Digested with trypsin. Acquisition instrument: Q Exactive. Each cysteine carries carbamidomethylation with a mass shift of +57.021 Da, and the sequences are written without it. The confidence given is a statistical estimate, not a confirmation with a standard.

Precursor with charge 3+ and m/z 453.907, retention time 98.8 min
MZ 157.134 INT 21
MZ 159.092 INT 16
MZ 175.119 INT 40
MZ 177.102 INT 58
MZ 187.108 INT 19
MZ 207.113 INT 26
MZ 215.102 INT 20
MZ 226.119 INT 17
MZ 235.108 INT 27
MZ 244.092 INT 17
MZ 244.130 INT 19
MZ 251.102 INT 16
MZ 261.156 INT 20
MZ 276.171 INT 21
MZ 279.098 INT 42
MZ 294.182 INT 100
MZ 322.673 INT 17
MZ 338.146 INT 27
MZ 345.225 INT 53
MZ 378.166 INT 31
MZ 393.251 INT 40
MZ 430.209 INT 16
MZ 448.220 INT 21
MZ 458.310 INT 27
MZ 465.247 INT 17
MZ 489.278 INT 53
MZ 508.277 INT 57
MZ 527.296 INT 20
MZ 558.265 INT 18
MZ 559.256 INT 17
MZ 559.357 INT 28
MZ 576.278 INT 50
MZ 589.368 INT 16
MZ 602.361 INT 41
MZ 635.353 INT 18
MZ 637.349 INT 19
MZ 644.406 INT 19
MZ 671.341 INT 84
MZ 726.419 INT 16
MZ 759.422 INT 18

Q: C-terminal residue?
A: Lysine, symbol K.

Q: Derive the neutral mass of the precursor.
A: The neutral mass is 1358.699 Da, from (m/z − 1.00728) × 3.

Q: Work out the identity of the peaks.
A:
y2: 294.18
y3: 393.25
y4: 508.28
y5: 671.34
b4: 448.22
b5: 576.28
y2-18: 276.17
b4-18: 430.21
b5-18: 558.27
b5-17: 559.26
a2: 177.10
int. YDV: 378.17

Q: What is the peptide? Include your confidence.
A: GFKDQIYDVFK (99%)

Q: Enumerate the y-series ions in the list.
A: y2, y3, y4 and y5.

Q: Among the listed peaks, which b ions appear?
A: b4 and b5.